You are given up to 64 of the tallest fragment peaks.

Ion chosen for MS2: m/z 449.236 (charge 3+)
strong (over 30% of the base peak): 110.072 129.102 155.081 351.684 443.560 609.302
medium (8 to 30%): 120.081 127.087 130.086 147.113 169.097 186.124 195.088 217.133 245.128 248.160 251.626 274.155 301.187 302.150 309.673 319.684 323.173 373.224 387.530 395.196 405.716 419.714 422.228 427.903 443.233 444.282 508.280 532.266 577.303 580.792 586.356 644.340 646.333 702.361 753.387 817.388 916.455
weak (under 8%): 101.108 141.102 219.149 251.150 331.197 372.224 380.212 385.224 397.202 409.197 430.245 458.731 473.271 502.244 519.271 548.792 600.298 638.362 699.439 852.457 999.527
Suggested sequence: KGPFVDGHLM[+15.9949]TK
Est. probability: 0.99
Mods: oxidation on M10
Matched intensity: 83%
Cleavages seen: 11 of 11
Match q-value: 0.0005
Protein: Small ribosomal subunit protein uS19 (rpsS, P21476)
Residues: 7-18
Stretches of unproven order: none
Annotated peaks: 101.11 = a1; 110.07 = immonium H; 120.08 = immonium F; 127.09 = int(GP-CO); 129.10 = y1-H2O; 130.09 = y1-NH3; 147.11 = y1; 155.08 = int(GP); 169.10 = b2-NH3; 186.12 = b2; 195.09 = int(GH); 217.13 = int(PF-CO); 245.13 = int(PF); 248.16 = y2; 251.15 = int(HL); 302.15 = int(GPF); 319.68 = y6-CH4SO++; 323.17 = y5++; 331.20 = y3-CH4SO; 351.68 = y6++; 387.53 = y10+++; 395.20 = y3; 409.20 = y7++; 419.71 = b8++; 427.90 = precursor-CH4SO+++; 430.25 = b4; 443.23 = precursor-H2O+++; 443.56 = precursor-NH3+++; 444.28 = y4-CH4SO; 458.73 = y8++; 508.28 = y4; 532.27 = y9++; 548.79 = y10-CH4SO++; 577.30 = y11-CH4SO++; 580.79 = y10++; 600.30 = b11++; 609.30 = y11++; 638.36 = y6-CH4SO; 644.34 = b6; 702.36 = y6; 753.39 = y7-CH4SO; 817.39 = y7; 852.46 = y8-CH4SO; 916.46 = y8; 999.53 = y9-CH4SO

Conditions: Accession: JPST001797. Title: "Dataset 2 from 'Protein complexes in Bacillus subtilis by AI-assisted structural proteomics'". The sample analysed here came from Bacillus subtilis subsp. subtilis str. 168. Recorded for this sample: strain: 168; material: cell debris (insoluble fraction); treatment: in-cell crosslinking with DSSO; fraction: SCX 14. enzyme=trypsin. Instrument of acquisition: Q Exactive HF.